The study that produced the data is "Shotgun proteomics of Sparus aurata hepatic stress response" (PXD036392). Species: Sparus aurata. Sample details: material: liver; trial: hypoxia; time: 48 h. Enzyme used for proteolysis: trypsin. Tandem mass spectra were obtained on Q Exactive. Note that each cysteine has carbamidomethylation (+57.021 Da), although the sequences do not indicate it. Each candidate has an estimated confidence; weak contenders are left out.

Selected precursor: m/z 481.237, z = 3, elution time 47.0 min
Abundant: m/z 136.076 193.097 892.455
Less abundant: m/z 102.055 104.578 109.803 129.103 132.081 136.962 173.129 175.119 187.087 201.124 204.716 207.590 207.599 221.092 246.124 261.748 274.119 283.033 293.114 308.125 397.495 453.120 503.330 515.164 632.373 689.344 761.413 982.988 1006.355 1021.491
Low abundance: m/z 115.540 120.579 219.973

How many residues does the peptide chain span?
It has 12 residues.

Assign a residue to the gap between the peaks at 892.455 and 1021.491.
Gap: 129.036 | Match: glutamate (E) | Residue mass: 129.043

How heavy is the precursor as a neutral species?
Evaluating 3 × (m/z − 1.00728) gives 1440.689 Da.

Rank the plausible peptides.
LSGYEMEESIKR [0.99]

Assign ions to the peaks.
175.119 is y(1); 503.330 is y(4); 632.373 is y(5); 761.413 is y(6); 892.455 is y(7); 1021.491 is y(8); 201.124 is b(2); 173.129 is a(2); 193.097 is GY-CO internal; 221.092 is GY internal; 293.114 is YE internal; 308.125 is SGY internal; 102.055 is imm(E); 136.076 is imm(Y)

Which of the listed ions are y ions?
y1, y4, y5, y6, y7 and y8.

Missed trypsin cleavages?
Yes; the enzyme missed 1, after K11.

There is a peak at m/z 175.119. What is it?
The signal at m/z 175.119 is annotated y(1): the last residue (R), charge 1+.